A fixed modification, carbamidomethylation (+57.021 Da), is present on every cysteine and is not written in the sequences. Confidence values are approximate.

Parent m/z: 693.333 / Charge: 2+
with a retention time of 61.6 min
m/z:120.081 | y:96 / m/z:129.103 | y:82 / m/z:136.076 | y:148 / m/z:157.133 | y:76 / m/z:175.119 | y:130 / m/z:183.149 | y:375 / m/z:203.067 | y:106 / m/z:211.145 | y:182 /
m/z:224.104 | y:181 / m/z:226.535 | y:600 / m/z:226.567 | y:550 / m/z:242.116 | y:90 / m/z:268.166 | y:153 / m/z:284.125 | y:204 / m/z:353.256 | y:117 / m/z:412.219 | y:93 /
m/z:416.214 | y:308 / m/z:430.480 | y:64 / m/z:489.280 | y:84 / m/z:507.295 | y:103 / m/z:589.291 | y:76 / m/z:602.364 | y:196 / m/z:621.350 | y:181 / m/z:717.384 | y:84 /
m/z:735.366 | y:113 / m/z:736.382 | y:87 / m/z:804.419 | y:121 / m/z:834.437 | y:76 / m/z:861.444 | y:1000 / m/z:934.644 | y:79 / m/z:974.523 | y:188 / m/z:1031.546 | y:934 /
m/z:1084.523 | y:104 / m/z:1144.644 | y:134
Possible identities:
1. DSVYSVAFTPDGK 90%
Monoisotopic mass: 1384.6511 Da
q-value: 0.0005
Observed mass: 1384.651 Da
Residues whose order the peaks leave open: D1-S2, Y4-S5, A7-T9, P10-K13
Ion assignments: immonium F at 120.081, y1-H2O at 129.103, immonium Y at 136.076, b2 at 203.067, b3-H2O at 284.125, y4 at 416.214, y7 at 735.366, y8 at 834.437, y10 at 1084.523

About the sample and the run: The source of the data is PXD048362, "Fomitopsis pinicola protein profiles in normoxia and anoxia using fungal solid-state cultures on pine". Sample origin: Fomitopsis pinicola. Proteins were proteolysed with trypsin. The mass spectrometer was Orbitrap Exploris 480.